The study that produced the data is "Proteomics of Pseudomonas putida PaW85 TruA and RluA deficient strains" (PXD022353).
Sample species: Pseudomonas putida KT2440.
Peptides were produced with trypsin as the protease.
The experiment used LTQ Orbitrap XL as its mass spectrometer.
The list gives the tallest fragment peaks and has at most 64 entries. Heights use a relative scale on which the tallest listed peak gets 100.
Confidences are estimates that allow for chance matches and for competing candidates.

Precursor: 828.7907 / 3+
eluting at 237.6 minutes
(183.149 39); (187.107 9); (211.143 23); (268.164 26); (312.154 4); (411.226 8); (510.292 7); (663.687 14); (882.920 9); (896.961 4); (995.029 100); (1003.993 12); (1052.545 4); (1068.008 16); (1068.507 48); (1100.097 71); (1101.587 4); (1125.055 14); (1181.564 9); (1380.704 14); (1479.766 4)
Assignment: VSVPLPVDVVVAKEFAESAEATVK
Confidence in the match: 0.90
Formula: C113H186N26O36; Monoisotopic mass: 2483.3523 Da; Intensity explained: 72%; Backbone bonds with an ion: 7 of 23; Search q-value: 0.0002; From protein: Phosphoglycerate kinase (pgk, Q88D64); Location: 249-272; Protein's organism: Pseudomonas putida; Measured neutral mass: 2483.350 Da
Interpreted peaks: [(183.15, "internal PL-CO"), (187.11, "b2"), (211.14, "internal PL"), (268.16, "b3-H2O"), (312.15, "internal PVD"), (411.23, "internal PVDV"), (510.29, "internal PVDVV"), (896.96, "y17^2"), (995.03, "y19^2"), (1100.10, "y21^2"), (1181.56, "y11"), (1380.70, "y13"), (1479.77, "y14")]